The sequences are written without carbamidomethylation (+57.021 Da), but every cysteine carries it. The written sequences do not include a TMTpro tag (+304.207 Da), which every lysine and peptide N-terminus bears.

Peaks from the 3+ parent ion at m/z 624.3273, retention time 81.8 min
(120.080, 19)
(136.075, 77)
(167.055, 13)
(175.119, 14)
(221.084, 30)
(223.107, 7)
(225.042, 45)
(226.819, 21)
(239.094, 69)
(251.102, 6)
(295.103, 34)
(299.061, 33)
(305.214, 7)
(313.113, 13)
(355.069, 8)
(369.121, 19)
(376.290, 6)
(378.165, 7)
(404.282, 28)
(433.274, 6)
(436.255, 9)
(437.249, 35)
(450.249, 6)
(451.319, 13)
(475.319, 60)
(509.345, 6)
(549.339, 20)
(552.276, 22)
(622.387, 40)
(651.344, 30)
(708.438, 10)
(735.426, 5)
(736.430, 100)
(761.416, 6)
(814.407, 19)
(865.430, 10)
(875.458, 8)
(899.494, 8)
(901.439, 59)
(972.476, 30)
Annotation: 120.08 [immonium F] | 136.08 [immonium Y] | 175.12 [y1] | 223.11 [internal-SY-CO] | 251.10 [internal-SY] | 305.21 [intact tag] | 376.29 [a1] | 378.17 [internal-YVD] | 404.28 [b1] | 437.25 [y3] | 475.32 [b2] | 552.28 [y4] | 622.39 [b3] | 651.34 [y5] | 708.44 [a4] | 736.43 [b4] | 814.41 [y6] | 899.49 [b5] | 901.44 [y7] | 972.48 [y8]
Candidate: VAFNYASYVDYVR 0.99
Modified residues: only the fixed ones | Elemental formula: C82[13C]7H128N18[15N]2O24 | Error: +0.8 ppm | Share of listed intensity explained: 61% | Cleavages seen: 11 of 12 | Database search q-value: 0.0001 | Source protein: Bdellovibrio beta-sandwich domain-containing protein (Bd2715, Q6MJQ4) | Location: 167-179 | Neutral mass: 1869.960 Da | Residues the ladder does not order: Y11-V12

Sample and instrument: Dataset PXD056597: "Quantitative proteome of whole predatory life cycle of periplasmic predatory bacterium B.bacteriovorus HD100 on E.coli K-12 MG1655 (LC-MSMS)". Taxonomy: Bdellovibrio bacteriovorus HD100. Recorded for this sample: strain: HD100 and K-12 MG1655; material: cell pellet; genotype: wild type; medium: Ca/HEPES buffer. Cleavage enzyme: trypsin. Instrument used: Orbitrap Fusion Lumos.